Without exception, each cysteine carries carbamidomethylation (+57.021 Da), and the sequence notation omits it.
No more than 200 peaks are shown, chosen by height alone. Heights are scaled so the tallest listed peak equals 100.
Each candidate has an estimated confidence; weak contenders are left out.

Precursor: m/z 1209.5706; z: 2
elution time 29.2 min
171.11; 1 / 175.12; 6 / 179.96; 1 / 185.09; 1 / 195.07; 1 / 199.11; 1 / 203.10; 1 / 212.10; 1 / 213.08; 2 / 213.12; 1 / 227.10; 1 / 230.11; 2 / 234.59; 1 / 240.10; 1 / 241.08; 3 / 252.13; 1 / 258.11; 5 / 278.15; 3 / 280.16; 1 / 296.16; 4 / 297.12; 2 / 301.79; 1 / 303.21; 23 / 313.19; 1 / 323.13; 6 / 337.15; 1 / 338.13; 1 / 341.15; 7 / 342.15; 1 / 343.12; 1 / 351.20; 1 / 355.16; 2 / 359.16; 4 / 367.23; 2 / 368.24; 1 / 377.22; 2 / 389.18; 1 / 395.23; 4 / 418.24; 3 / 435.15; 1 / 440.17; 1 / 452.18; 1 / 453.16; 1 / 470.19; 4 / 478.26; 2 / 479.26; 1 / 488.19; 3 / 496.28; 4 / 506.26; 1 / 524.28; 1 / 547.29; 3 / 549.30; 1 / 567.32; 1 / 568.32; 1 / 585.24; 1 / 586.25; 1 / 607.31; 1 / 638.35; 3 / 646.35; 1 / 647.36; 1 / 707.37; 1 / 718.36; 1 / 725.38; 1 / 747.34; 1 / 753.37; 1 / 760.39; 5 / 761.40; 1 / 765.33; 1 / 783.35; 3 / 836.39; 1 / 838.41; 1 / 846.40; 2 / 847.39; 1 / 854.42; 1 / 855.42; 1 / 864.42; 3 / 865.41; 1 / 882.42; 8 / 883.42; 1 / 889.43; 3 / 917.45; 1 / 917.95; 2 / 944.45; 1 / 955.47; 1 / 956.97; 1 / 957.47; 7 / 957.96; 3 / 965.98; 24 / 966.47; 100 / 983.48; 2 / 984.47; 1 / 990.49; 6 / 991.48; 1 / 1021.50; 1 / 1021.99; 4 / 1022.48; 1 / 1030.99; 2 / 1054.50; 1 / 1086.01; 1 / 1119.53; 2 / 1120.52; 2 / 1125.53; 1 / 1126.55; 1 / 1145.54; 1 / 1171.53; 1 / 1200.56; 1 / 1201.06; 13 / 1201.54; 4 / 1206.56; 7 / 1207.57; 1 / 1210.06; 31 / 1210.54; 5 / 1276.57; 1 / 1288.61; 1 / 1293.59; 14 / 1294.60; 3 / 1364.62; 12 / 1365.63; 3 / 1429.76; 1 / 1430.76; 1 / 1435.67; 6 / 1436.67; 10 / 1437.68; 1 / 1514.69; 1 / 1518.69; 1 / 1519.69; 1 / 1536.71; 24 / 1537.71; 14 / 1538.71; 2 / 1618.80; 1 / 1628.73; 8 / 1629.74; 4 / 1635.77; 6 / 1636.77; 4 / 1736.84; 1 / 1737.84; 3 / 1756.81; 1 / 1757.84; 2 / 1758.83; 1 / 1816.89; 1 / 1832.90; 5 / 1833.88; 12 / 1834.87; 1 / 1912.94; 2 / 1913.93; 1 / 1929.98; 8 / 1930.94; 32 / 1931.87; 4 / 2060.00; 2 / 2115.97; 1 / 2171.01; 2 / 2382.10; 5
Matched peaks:
171.11,int. PT-CO
175.12,y1
199.11,int. PT
203.10,a2
212.10,int. TQ-H2O
213.08,b2-H2O
227.10,int. EP
230.11,int. TQ
240.10,int. QE-H2O
258.11,int. QE
278.15,int. PPT-H2O
296.16,int. PPT
303.21,y2
341.15,b3-H2O
342.15,b3-H2O 13C
355.16,int. QEP
359.16,b3
395.23,int. PPTV
418.24,y3
470.19,b4-H2O
488.19,b4
496.28,int. PPTVT
547.29,y4
567.32,int. PPTVTA
568.32,int. PPTVTA 13C
585.24,b5
586.25,b5 13C
646.35,y5
760.39,y6
761.40,y6 13C
765.33,b7-H2O
783.35,b7
854.42,a8
855.42,a8 13C
864.42,b8-H2O
882.42,b8
889.43,y7
917.45,y17++
955.47,a9
956.97,y18-H2O++
957.47,y18-NH3++
965.98,y18++
983.48,b9
984.47,b9 13C
990.49,y8
991.48,y8 13C
1021.50,y19-H2O++
1021.99,y19-NH3++
1022.48,y19-NH3++ 13C
1054.50,b10
1086.01,y20-NH3++
1119.53,y9
1125.53,b11
1200.56,p-H2O++
1201.06,p-NH3++
1206.56,y10
1207.57,y10 13C
1276.57,y11-NH3
1293.59,y11
1294.60,y11 13C
1364.62,y12
1365.63,y12 13C
1435.67,y13
1436.67,y13 13C
1437.68,y13 13C2
1518.69,y14-H2O
1519.69,y14-NH3
1536.71,y14
1537.71,y14 13C
1538.71,y14 13C2
1635.77,y15
1636.77,y15 13C
1736.84,y16
1833.88,y17
1912.94,y18-H2O
1913.93,y18-H2O 13C
1930.94,y18
2060.00,y19
2171.01,y20-NH3
Match: ETQEPPTVTAASSETENVEDKR - very strong
Chemical formula: C98H160N28O43
Theoretical neutral mass: 2417.1194 Da
Share of listed intensity explained: 58%
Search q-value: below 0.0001
Precursor neutral mass: 2417.127 Da

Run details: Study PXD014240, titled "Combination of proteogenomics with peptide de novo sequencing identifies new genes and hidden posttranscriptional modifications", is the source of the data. Species: Sordaria macrospora. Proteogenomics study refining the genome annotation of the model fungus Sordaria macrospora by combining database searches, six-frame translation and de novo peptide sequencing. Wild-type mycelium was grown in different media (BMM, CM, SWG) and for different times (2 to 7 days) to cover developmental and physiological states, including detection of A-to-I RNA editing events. The sample: strain: R19027 (wild type); genotype: wild type; genome: PRJNA391581; material: mycelium; time: 7 days; medium: BMM liquid medium; method: trypsin digestion, pH 8. Digestion of the proteins employed trypsin.